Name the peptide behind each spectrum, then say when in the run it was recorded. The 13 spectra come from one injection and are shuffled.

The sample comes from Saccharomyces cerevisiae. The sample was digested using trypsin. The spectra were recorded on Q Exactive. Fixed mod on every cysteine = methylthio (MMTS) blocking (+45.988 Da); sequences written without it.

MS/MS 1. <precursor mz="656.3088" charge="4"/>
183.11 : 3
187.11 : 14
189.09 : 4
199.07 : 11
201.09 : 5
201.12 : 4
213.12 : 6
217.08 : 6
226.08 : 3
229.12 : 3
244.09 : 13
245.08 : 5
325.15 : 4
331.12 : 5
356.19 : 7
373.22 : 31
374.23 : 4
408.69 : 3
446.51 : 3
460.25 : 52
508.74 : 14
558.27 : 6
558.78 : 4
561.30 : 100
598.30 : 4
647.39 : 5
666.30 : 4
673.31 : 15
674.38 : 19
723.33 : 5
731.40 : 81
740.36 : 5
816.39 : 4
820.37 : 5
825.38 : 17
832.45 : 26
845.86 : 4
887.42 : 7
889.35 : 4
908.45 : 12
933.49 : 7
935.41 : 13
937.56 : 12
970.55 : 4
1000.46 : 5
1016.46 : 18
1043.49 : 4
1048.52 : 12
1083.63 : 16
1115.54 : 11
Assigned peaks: VS internal = 187.11, TS internal = 189.09, ES-H2O internal = 199.07, AE internal = 201.09, EV-CO internal = 201.12, ES internal = 217.08, NE-H2O internal = 226.08, EV internal = 229.12, NE internal = 244.09, ED internal = 245.08, NES internal = 331.12, y3-NH3 = 356.19, y3 = 373.22, b7^2+ = 408.69, y4 = 460.25, b9^2+ = 508.74, b10^2+ = 558.27, y5 = 561.30, b12^2+ = 666.30, y6 = 674.38, b13^2+ = 723.33, y7 = 731.40, b7 = 816.39, y8 = 832.45, b8 = 887.42, y9 = 933.49, b9 = 1016.46, y10 = 1048.52, b10 = 1115.54
Candidate: KKNESNDAEVSENEDTTGLTSPTR (confidence 99%)
Elution time: 53.4 minutes

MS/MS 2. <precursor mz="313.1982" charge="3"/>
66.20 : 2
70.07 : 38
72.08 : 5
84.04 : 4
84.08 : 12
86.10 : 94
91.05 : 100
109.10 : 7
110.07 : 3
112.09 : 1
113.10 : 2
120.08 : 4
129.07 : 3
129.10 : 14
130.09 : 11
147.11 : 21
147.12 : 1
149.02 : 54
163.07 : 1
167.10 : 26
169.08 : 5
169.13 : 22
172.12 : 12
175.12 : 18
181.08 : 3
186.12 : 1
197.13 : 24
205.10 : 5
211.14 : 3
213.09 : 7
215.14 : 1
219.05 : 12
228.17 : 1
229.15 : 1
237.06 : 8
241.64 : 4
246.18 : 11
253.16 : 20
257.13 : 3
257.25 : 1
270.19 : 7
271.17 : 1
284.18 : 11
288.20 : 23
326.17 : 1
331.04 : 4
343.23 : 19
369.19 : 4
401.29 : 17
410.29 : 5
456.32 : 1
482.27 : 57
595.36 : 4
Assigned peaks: P immonium = 70.07, V immonium = 72.08, K-NH3 immonium = 84.08, L/I immonium = 86.10, R-NH3 immonium = 112.09, y1-H2O = 129.10, y1-NH3 = 130.09, y1 = 147.11, PV-CO internal = 169.13, y3^2+ = 172.12, b3-H2O^2+ = 175.12, PV internal = 197.13, LP internal = 211.14, PD internal = 213.09, y2-H2O = 228.17, y2-NH3 = 229.15, b4^2+ = 241.64, y2 = 246.18, b2-NH3 = 253.16, b2 = 270.19, PDL internal = 326.17, y3 = 343.23, RPD internal = 369.19, y4 = 456.32, b4 = 482.27, b5 = 595.36
Candidate: LRPDLPVK (confidence 99%)
Elution time: 61.2 minutes

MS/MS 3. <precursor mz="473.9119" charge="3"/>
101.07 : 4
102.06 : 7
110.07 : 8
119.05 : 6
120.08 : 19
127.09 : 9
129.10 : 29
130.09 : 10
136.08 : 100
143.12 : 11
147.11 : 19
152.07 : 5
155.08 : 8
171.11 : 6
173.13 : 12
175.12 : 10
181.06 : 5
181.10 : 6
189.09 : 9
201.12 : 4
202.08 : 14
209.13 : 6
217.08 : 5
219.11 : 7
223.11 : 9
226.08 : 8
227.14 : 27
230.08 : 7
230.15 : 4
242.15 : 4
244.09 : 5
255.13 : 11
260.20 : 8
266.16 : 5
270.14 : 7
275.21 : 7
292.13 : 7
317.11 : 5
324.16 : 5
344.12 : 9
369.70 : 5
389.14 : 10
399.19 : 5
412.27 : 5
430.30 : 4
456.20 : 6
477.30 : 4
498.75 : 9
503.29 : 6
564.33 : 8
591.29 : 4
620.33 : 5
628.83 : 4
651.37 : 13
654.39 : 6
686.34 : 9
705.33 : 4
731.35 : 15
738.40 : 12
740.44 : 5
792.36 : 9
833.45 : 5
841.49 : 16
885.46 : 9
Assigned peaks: H immonium = 110.07, y1-H2O = 129.10, y1-NH3 = 130.09, Y immonium = 136.08, y1 = 147.11, a2 = 223.11, y2 = 275.21, SDN internal = 317.11, y3 = 412.27, y11^2+ = 628.83, y6 = 740.44, y7 = 841.49
Candidate: YSDNVTNTLHKK (confidence 99%)
Elution time: 40.8 minutes

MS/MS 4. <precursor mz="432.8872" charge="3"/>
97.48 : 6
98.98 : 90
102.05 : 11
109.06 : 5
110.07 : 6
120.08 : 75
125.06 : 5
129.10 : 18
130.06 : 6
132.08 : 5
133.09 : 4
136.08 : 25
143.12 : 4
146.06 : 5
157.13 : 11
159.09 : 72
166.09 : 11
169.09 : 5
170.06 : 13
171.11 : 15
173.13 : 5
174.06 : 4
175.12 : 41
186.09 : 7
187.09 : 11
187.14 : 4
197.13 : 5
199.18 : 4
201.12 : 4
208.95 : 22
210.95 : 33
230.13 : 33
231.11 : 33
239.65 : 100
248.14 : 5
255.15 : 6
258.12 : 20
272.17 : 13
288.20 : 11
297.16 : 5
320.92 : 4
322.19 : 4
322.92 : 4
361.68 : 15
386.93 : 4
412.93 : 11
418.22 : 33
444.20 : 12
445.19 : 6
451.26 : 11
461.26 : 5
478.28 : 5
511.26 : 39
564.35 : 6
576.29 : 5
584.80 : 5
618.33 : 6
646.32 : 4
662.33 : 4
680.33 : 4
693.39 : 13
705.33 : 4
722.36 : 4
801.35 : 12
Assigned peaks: E immonium = 102.05, F immonium = 120.08, W immonium = 159.09, y1 = 175.12, y3^2+ = 239.65, a2 = 248.14, b2-H2O = 258.12, y4^2+ = 297.16, y5^2+ = 361.68, y6^2+ = 418.22, b3-H2O = 444.20, b3-NH3 = 445.19, y3-NH3 = 461.26, y3 = 478.28, y7^2+ = 511.26, y4-NH3 = 576.29, y8^2+ = 584.80, y5-NH3 = 705.33, y5 = 722.36, b6-H2O = 801.35
Candidate: QFWLEDFRR (confidence 99%)
Elution time: 122.8 minutes

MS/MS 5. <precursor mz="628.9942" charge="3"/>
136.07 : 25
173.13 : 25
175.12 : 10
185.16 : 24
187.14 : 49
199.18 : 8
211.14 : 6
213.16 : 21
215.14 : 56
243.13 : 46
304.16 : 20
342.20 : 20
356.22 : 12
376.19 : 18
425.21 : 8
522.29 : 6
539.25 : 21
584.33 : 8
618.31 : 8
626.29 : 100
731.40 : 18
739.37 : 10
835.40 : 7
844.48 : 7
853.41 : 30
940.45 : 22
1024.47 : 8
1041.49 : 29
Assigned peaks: Y immonium = 136.07, y1 = 175.12, a2 = 215.14, b2 = 243.13, LLD internal = 342.20, b3 = 356.22, LDF internal = 376.19, y3 = 425.21, y4 = 539.25, b5 = 584.33, y5 = 626.29, b6 = 731.40, y6 = 739.37, y7-H2O = 835.40, b7 = 844.48, y7 = 853.41, y8 = 940.45, y9-NH3 = 1024.47, y9 = 1041.49
Candidate: LELLDFLTSNLSNYSR (confidence 99%)
Elution time: 166.4 minutes

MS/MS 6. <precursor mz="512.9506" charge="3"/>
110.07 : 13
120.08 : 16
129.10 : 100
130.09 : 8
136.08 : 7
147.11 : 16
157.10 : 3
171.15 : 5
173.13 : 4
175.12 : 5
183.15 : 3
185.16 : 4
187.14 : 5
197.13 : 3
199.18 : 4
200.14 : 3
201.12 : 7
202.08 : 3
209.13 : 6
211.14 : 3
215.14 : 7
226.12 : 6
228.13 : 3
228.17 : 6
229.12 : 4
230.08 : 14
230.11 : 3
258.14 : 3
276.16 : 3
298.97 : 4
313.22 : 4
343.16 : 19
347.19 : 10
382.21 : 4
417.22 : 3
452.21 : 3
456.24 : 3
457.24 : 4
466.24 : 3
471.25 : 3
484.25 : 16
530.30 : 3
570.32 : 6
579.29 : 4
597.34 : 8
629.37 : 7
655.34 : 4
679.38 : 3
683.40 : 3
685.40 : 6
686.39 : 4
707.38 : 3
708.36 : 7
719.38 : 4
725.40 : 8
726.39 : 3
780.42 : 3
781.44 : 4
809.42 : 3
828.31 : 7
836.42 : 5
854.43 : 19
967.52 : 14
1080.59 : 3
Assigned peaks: H immonium = 110.07, y1-H2O = 129.10, y1-NH3 = 130.09, y1 = 147.11, b2-NH3 = 211.14, b2 = 228.17, b4^2+ = 229.12, y2-H2O = 258.14, y2 = 276.16, NDL internal = 343.16, y3 = 347.19, b4 = 457.24, y4-H2O = 466.24, KNDL internal = 471.25, y4 = 484.25, b5 = 570.32, y5 = 597.34, y11^2+ = 655.34, b6 = 683.40, y6-H2O = 707.38, y6-NH3 = 708.36, y12^2+ = 719.38, y6 = 725.40, y7-H2O = 836.42, y7 = 854.43, y8 = 967.52, y9 = 1080.59
Candidate: VKNDLLEQLHAEK (confidence 99%)
Elution time: 81.4 minutes

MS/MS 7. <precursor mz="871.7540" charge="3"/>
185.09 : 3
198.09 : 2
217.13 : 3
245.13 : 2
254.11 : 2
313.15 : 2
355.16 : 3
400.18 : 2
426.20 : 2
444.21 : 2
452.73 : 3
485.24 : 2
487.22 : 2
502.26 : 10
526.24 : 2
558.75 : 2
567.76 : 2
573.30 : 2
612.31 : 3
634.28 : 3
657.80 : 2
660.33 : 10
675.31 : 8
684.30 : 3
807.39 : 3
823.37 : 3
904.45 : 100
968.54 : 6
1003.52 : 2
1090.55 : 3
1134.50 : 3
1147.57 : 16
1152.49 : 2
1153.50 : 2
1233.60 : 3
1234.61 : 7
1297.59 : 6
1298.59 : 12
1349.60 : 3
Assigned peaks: b2 = 185.09, PF-CO internal = 217.13, PF internal = 245.13, b4-H2O = 355.16, PTSN internal = 400.18, y8-NH3^2+ = 444.21, y8^2+ = 452.73, y4-NH3 = 485.24, b5 = 487.22, y4 = 502.26, y5 = 573.30, b6 = 634.28, y6 = 660.33, y7 = 807.39, y8 = 904.45, y9 = 1003.52, y10 = 1090.55, b11-H2O = 1134.50, y11 = 1147.57, b13-H2O = 1349.60
Candidate: SPTSNFTTNTTQSVGSVPFSAPTER (confidence 99%)
Elution time: 111.0 minutes

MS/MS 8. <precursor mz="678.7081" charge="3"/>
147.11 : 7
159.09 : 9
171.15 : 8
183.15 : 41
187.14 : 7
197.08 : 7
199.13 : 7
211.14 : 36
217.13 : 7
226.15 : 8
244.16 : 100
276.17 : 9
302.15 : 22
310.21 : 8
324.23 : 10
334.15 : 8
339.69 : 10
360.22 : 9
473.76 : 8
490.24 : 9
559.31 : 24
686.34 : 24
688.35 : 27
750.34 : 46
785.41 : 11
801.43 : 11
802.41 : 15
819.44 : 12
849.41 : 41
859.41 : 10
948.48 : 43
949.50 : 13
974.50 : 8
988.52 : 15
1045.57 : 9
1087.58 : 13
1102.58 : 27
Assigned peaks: y1 = 147.11, W immonium = 159.09, y2-H2O = 226.15, y2 = 244.16, b2 = 276.17, GPF internal = 302.15, PII internal = 324.23, y5 = 559.31, y6 = 688.35, y7 = 801.43, b6 = 819.44, y10 = 1102.58
Candidate: FKFWPIIGPFLESLDPK (confidence 99%)
Elution time: 170.1 minutes

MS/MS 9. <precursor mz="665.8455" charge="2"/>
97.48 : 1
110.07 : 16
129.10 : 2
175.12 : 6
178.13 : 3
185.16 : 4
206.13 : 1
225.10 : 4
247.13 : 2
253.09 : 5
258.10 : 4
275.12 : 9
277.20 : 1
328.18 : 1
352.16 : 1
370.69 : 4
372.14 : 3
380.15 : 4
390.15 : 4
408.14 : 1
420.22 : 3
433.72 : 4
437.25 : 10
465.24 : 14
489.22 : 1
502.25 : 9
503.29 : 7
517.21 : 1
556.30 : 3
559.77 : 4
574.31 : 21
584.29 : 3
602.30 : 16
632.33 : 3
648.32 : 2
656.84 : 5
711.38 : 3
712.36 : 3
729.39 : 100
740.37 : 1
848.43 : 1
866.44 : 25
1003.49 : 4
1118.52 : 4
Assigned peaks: H immonium = 110.07, y1 = 175.12, a2 = 185.16, DH-CO internal = 225.10, HH-CO internal = 247.13, DH internal = 253.09, HH internal = 275.12, b3 = 328.18, VDH internal = 352.16, DHH internal = 390.15, y8^2+ = 433.72, a4 = 437.25, b4 = 465.24, VDHH internal = 489.22, y9^2+ = 502.25, y5 = 503.29, y10^2+ = 559.77, a5 = 574.31, b5-H2O = 584.29, b5 = 602.30, y6 = 632.33, p-H2O^2+ = 656.84, y7-H2O = 711.38, y7-NH3 = 712.36, y7 = 729.39, y8-H2O = 848.43, y8 = 866.44, y9 = 1003.49, y10 = 1118.52
Candidate: LVDHHPEGLSAR (confidence 99%)
Elution time: 39.0 minutes

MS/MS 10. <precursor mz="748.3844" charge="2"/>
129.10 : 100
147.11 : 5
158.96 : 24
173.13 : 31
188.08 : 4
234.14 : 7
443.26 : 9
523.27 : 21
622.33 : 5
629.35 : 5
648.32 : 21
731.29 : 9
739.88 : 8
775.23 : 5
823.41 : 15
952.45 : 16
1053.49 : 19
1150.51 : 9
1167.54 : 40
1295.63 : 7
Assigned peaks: y1-H2O = 129.10, y1 = 147.11, a2 = 173.13, y2 = 234.14, b4 = 443.26, y5 = 523.27, y6 = 622.33, y12^2+ = 648.32, y8 = 823.41, y9 = 952.45, y10 = 1053.49, y11-NH3 = 1150.51, y11 = 1167.54, y12 = 1295.63
Candidate: SLKNTESNVSTTSK (confidence 99%)
Elution time: 31.7 minutes

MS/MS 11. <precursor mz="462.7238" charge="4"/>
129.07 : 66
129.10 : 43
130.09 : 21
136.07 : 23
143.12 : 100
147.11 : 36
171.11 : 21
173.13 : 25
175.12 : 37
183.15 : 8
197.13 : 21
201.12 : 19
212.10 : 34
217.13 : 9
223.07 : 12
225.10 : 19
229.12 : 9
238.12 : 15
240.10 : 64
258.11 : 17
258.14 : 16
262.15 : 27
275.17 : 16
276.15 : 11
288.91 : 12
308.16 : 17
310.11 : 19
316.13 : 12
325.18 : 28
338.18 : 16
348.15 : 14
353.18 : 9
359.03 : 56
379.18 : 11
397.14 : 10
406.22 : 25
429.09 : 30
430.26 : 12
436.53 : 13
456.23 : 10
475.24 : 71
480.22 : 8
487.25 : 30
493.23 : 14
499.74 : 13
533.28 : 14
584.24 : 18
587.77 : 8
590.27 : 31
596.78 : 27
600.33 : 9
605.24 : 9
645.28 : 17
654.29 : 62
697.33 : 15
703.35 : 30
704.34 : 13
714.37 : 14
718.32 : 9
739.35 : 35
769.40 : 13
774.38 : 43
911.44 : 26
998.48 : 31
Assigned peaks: Y immonium = 136.07, IG-CO internal = 143.12, IG internal = 171.11, y1 = 175.12, ID-CO internal = 201.12, HS internal = 225.10, ID internal = 229.12, y3^2+ = 238.12, b2-H2O = 240.10, b2 = 258.11, DGH internal = 310.11, y2 = 338.18, b3-H2O = 353.18, y9^3+ = 379.18, DGHS internal = 397.14, y11^3+ = 436.53, y7^2+ = 456.23, y3 = 475.24, y13^3+ = 493.23, y8^2+ = 499.74, y10-H2O^2+ = 587.77, y4 = 590.27, y10^2+ = 596.78, y11-H2O^2+ = 645.28, y11^2+ = 654.29, y5 = 703.35, y13^2+ = 739.35, y6 = 774.38, y7 = 911.44, y8 = 998.48
Candidate: EQIGIDGHSHALDHYR (confidence 99%)
Elution time: 62.7 minutes

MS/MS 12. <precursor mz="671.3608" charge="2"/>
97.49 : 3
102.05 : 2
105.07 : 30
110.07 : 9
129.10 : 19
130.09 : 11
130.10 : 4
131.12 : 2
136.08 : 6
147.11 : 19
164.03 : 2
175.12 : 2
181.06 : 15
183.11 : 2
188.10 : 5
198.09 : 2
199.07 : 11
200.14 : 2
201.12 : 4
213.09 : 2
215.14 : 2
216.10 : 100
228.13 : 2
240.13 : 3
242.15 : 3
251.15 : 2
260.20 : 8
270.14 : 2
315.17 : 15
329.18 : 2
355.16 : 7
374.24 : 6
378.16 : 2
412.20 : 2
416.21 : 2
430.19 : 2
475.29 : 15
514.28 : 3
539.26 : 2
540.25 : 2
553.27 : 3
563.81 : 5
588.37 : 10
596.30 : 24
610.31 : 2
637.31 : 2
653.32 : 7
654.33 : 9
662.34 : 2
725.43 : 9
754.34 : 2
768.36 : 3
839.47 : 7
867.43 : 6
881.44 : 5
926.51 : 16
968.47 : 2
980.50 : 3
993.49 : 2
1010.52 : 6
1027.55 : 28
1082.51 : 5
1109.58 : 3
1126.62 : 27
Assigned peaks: H immonium = 110.07, y1-H2O = 129.10, y1-NH3 = 130.09, y1 = 147.11, VT-H2O internal = 183.11, a2 = 188.10, b2-H2O = 198.09, b2-NH3 = 199.07, QV-CO internal = 200.14, VT internal = 201.12, LT internal = 215.14, b2 = 216.10, QV internal = 228.13, HL internal = 251.15, y2 = 260.20, b3 = 315.17, QVT internal = 329.18, y3 = 374.24, b4 = 416.21, y4 = 475.29, y9^2+ = 514.28, y10^2+ = 563.81, y5 = 588.37, p-H2O^2+ = 662.34, y6 = 725.43, b7 = 754.34, y7 = 839.47, b8 = 867.43, y8 = 926.51, b9 = 968.47, y9-NH3 = 1010.52, y9 = 1027.55, b10 = 1082.51, y10-NH3 = 1109.58, y10 = 1126.62
Candidate: SQVTSNHLTNLK (confidence 99%)
Elution time: 49.9 minutes

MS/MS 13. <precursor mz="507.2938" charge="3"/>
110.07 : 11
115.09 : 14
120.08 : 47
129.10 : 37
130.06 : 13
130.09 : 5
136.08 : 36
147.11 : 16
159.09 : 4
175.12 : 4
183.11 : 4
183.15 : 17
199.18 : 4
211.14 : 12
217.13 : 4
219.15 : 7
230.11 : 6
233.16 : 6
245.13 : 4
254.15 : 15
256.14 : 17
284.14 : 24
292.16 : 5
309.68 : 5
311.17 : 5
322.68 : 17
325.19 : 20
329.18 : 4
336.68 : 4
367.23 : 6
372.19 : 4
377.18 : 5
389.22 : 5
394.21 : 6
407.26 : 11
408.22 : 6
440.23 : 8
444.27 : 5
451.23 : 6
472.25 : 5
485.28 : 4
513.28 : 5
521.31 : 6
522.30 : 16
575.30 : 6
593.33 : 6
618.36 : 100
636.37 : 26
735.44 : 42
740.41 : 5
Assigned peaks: F immonium = 120.08, y1-H2O = 129.10, y1-NH3 = 130.09, Y immonium = 136.08, y1 = 147.11, W immonium = 159.09, PI-CO internal = 183.15, PI internal = 211.14, TQ internal = 230.11, PW-CO internal = 256.14, PW internal = 284.14, b2 = 292.16, y5-H2O^2+ = 309.68, VTQ-H2O internal = 311.17, VTQ internal = 329.18, b5^2+ = 336.68, b3-NH3 = 372.19, TQF internal = 377.18, b3 = 389.22, y3 = 407.26, b4 = 575.30, y5-H2O = 618.36, y5 = 636.37, y6 = 735.44
Candidate: YKPWPIVTQFLK (confidence 99%)
Elution time: 153.0 minutes